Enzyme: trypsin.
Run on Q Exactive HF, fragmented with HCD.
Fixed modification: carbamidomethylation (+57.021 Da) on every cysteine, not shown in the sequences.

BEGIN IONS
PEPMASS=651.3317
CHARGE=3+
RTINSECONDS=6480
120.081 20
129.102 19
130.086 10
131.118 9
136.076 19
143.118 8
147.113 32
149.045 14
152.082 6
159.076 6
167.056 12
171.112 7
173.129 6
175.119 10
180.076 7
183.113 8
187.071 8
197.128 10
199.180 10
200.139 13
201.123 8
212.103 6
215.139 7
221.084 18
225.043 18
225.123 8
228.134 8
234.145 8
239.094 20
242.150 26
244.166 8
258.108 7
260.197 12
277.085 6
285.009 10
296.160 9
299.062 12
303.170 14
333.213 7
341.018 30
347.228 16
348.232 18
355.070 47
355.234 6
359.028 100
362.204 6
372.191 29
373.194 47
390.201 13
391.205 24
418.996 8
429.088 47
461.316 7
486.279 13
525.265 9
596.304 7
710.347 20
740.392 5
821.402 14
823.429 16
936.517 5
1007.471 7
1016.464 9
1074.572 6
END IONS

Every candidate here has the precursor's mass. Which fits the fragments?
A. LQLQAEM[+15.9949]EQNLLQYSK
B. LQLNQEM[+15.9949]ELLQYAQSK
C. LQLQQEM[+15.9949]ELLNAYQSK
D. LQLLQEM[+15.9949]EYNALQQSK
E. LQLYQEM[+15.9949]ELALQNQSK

C, LQLQQEM[+15.9949]ELLNAYQSK. Matches (b and y ions) = 5 for A, 6 for B, 12 for C, 5 for D and 5 for E.

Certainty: 0.99
Peak identities:
m/z 129.10: y(1)-H2O+
m/z 130.09: y(1)-NH3+
m/z 136.08: imm(Y)
m/z 147.11: y(1)+
m/z 225.12: b(2)-NH3+
m/z 234.15: y(2)+
m/z 242.15: b(2)+
m/z 355.23: b(3)+
m/z 362.20: y(3)+
m/z 525.27: y(4)+
m/z 596.30: y(5)+
m/z 710.35: y(6)+
m/z 740.39: b(6)+
m/z 823.43: y(7)+
m/z 936.52: y(8)+
m/z 1016.46: b(8)+